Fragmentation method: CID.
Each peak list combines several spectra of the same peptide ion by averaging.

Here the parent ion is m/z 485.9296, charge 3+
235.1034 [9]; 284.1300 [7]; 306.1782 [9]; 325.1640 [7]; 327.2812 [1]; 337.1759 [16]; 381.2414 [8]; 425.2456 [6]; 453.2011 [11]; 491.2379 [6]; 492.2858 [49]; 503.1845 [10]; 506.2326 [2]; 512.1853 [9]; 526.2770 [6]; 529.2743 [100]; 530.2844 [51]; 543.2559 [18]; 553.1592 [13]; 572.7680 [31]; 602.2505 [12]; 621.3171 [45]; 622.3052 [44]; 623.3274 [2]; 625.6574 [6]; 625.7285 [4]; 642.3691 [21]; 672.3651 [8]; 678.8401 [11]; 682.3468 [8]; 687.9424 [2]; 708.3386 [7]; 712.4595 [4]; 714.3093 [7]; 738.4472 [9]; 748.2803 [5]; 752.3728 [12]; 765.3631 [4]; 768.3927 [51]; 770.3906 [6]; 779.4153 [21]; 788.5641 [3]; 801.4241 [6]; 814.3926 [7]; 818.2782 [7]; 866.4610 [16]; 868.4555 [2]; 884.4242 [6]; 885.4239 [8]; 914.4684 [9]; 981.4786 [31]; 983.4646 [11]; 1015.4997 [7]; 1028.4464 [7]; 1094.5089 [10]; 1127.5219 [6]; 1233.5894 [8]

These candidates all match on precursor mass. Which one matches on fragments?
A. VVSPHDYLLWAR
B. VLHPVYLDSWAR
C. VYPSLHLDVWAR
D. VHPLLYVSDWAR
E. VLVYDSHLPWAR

E - VLVYDSHLPWAR.

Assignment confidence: firm, 99%
Ions assigned: y4 at 529.2743, y5 at 642.3691, y6 at 779.4153, y7 at 866.4610, y8 at 981.4786, y8 2+ at 491.2379, y9 2+ at 572.7680, y10 2+ at 622.3052, y11 2+ at 678.8401, b7 at 814.3926, y9-NH3 at 1127.5219, internal-DSHL at 453.2011, internal-YDSH at 503.1845, y4 M+1 at 530.2844